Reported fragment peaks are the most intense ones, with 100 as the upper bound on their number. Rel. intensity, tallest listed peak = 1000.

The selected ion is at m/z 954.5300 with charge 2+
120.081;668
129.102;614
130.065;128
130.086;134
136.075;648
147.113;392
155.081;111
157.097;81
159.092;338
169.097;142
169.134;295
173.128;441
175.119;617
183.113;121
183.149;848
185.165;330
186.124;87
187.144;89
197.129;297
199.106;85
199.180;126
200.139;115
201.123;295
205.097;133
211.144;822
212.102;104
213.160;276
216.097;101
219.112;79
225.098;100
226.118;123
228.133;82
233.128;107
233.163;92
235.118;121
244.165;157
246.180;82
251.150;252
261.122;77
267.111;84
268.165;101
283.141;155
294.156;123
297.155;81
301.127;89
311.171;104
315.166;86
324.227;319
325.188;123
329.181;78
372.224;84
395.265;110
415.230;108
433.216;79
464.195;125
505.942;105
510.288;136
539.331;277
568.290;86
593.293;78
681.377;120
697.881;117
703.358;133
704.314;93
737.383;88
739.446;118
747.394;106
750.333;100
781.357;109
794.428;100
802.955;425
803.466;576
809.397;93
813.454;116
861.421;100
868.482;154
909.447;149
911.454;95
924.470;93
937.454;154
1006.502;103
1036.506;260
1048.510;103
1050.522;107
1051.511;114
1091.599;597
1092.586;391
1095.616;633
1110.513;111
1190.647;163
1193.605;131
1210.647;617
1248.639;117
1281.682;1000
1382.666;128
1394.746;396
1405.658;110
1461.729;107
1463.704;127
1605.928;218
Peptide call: FGVPIIADGGIQ[Deamidated]TVGHVVK [99%]
Elemental formula: C88H142N22O25
Calculated mass: 1907.0516 Da
Error: -3.2 ppm
Observed mass: 1907.045 Da
Order not shown by the fragments: F1-G2, P4-I5, G9-I11, T13-V14, G15-V17
Marked peaks: y1 +K (147.113), y2 +V (246.180), y5 +GHV (539.331), y7 +TV (739.446), y8 +Q[Deamidated] (868.482), y11 +GGI (1095.616), y12 +D (1210.647), y13 +A (1281.682), y14 +I (1394.746), y14 2+ (697.881), y16 2+ +PI (802.955), b2 +FG (205.097), b8 (813.454), y1-H2O (129.102), y1-NH3 (130.086), y12-NH3 (1193.605), y16-NH3 2+ (794.428), int GGI (228.133), int VGH (294.156), int PII (324.227), int PIIA (395.265), imm F (120.081)

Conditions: The sample analysed here came from Homo sapiens. Sample conditions: run type: fraction series; strain: HEK293; material: cells; dose: 250 µg peptide; fraction: 06. Proteolysis: trypsin. For these spectra the fragmentation method was HCD.